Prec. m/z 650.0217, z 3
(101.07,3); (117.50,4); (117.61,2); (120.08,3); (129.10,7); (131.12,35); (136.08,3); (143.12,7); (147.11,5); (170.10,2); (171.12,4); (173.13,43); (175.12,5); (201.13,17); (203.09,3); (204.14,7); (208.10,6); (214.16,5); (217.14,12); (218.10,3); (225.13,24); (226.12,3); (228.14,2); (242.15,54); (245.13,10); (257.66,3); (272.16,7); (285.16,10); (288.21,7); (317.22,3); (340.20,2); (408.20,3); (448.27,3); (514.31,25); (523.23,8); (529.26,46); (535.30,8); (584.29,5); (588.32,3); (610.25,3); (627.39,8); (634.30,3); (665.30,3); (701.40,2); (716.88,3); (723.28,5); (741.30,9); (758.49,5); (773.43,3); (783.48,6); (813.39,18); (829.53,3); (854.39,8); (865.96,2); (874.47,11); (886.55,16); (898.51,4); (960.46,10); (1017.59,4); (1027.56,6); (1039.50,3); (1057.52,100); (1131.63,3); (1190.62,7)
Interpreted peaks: y1 +R 175.12, y2 +L 288.21, y4 +PE 514.31, y4++ 257.66, y5 +I 627.39, y7 +GV 783.48, y8 +N(deam) 898.51, y9 +E 1027.56, y10 +Y 1190.62, y12++ +NK 716.88, y13++ +I 773.43, y15++ +AM 874.47, b2 +TV 201.13, b3 +A 272.16, y15-NH3++ 865.96, a2 173.13, imm Y 136.08
Leading candidate: TVAMINKYEN(deam)GVIPELR (0.99)
Formula: C86H142N22O27S
Matched intensity: 25%
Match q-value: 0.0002
Stretches of unproven order: T1-V2, N6-K7, G11-V12, P14-E15

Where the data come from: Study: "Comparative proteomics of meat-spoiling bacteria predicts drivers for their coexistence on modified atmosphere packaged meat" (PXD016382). Conditions of this sample: material: bacterial cells; medium: meat simulation medium; time: exponential growth phase. The proteins had been digested by trypsin. Data were collected with HCD fragmentation on Q Exactive HF-X.